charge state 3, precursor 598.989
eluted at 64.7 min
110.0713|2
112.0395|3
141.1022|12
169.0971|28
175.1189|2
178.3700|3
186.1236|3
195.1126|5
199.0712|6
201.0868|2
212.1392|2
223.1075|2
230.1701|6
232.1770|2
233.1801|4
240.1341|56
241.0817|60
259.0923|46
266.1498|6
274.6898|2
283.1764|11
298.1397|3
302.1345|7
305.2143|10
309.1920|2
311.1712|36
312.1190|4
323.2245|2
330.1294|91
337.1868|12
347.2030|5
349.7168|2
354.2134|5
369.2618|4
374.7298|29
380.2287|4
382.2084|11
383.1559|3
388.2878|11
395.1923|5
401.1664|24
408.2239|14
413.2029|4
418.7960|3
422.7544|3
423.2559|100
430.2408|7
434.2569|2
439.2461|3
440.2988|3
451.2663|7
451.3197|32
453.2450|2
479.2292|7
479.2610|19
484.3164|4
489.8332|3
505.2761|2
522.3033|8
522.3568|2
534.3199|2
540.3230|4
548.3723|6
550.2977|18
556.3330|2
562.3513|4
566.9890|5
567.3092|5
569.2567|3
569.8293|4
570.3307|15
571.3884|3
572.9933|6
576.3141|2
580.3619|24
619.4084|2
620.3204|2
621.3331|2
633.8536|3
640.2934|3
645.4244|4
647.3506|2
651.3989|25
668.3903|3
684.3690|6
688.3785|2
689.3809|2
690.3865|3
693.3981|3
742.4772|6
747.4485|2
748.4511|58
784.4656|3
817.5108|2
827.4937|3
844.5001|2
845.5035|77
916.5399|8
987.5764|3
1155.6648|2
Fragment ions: 141.1022 (int. AP-CO), 169.0971 (int. AP), 195.1126 (int. PP), 201.0868 (int. EA), 240.1341 (int. AAP), 241.0817 (b2-H2O), 259.0923 (b2), 266.1498 (int. APP), 298.1397 (int. PAE), 302.1345 (a3), 305.2143 (whole tag), 311.1712 (int. AAPA), 312.1190 (b3-H2O), 330.1294 (b3), 337.1868 (int. PAAP), 374.7298 (y4^2), 383.1559 (b4-H2O), 395.1923 (int. PPAE), 401.1664 (b4), 408.2239 (int. PAAPA), 423.2559 (y5^2), 451.3197 (y1), 479.2610 (int. PAAPAA), 505.2761 (int. PAAAPP), 562.3513 (y2-H2O), 569.2567 (b6), 569.8293 (y9-NH3^2), 580.3619 (y2), 640.2934 (b7), 651.3989 (y3), 748.4511 (y4), 827.4937 (y5-H2O), 845.5035 (y5), 916.5399 (y6), 987.5764 (y7), 1155.6648 (y9)
Top hit: (ac)-SEAAPAAPAAAPPAEK(tmtpro)
Confidence in the match: near certain
Modified residues: acetylation on the N-terminus and a TMTpro tag on K16

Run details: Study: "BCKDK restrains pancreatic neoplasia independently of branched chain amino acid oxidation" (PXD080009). The sample material stems from Mus musculus. Recorded for this sample: material: pancreas tissue; extract: phosphopeptide enrichment (Fe-NTA). Protease: trypsin. Acquired on Orbitrap Fusion Lumos with HCD.